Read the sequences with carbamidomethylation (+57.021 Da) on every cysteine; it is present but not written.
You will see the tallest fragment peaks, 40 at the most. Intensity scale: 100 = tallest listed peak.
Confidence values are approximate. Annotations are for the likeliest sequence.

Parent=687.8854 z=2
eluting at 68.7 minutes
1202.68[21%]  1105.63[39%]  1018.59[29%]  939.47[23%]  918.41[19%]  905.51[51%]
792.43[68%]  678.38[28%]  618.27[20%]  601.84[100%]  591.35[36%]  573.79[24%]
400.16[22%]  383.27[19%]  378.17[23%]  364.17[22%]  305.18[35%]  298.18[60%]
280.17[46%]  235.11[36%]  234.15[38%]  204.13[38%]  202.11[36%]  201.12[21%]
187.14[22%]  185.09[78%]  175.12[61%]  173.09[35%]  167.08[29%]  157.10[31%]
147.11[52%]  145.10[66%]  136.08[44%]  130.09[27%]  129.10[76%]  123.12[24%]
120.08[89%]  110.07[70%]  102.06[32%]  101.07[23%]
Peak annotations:
147.11 y(1)
234.15 y(2)
591.35 y(5)
678.38 y(6)
792.43 y(7)
905.51 y(8)
1018.59 y(9)
1105.63 y(10)
1202.68 y(11)
601.84 y(11) 2+
173.09 b(2)
129.10 y(1)-H2O
130.09 y(1)-NH3
145.10 a(2)
157.10 internal-PS-CO
167.08 internal-PS-H2O
185.09 internal-PS
201.12 internal-SL
280.17 internal-PSL-H2O
298.18 internal-PSL
120.08 immonium F
Assignment: TAPSLINSPFLSK - 99%
Mods: none
Calculated monoisotopic mass: 1373.7555 Da
Cleavages seen: 9 of 12
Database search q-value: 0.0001
Species: Ectocarpus siliculosus
Order not fixed by the main ion series: T1-A2, P9-L11

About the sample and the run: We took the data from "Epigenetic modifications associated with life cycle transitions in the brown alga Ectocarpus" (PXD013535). The specimen is from Ectocarpus siliculosus. Histones acid-extracted from isolated nuclei, TCA-precipitated, separated on 14% SDS-PAGE; bands excised and digested with trypsin/LysC (or chymotrypsin, ArgC, elastase); nanoLC-MS/MS on Q Exactive HF-X or TripleTOF 6600, Mascot search. Experimental condition: strain: Ec32; material: histones from isolated nuclei; extract: acid-extracted histones, SDS-PAGE gel band, protease digest. The protein sample was treated with trypsin for digestion. The instrument in this experiment was Q Exactive HF-X; ions were fragmented by HCD.